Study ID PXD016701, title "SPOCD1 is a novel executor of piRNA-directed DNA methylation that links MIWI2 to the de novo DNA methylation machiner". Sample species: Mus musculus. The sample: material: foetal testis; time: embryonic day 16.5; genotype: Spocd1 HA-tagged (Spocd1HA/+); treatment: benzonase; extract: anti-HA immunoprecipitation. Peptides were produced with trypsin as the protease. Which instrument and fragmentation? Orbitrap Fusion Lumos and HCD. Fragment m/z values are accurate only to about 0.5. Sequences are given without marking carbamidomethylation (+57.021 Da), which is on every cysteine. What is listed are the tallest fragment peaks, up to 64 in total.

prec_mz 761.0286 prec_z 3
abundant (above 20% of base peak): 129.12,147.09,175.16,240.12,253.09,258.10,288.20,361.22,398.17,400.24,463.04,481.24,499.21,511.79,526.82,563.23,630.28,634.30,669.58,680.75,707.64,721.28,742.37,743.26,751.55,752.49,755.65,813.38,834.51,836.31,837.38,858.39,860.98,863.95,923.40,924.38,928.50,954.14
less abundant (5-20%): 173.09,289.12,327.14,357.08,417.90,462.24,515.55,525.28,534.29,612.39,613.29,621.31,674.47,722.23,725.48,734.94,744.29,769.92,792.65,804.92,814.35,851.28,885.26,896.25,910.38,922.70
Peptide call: SSTVSVHDPFSDVSDSAYPKR
Estimated probability: 99%
Also possible: -
Mods: none | Monoisotopic mass: 2280.0659 Da | Precursor mass error: -0.8 ppm | Intensity explained: 47% | Backbone bonds with an ion: 15 of 20 | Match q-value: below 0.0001 | Organism: Mus musculus | Observed mass: 2280.064 Da | Residues the ladder does not order: S1-T3, P9-F10, S11-D12, P19-K20
Peak assignments:
- y1, 175.16
- y3, 400.24
- y4, 563.23
- y5, 634.30
- y6, 721.28
- y6²⁺, 361.22
- y7, 836.31
- y8, 923.40
- y9²⁺, 511.79
- y11²⁺, 613.29
- y13²⁺, 734.94
- y14²⁺, 792.65
- y15²⁺, 860.98
- y17²⁺, 954.14
- y18³⁺, 669.58
- b5, 462.24
- b8, 813.38
- b12²⁺, 630.28
- b3-H2O, 258.10
- b4-H2O, 357.08
- b12-H2O²⁺, 621.31
- a2, 147.09
- b9 or y16²⁺, 910.38
- y6 iso1, 722.23
- b8 iso1, 814.35
- y7 iso1, 837.38
- y8 iso1, 924.38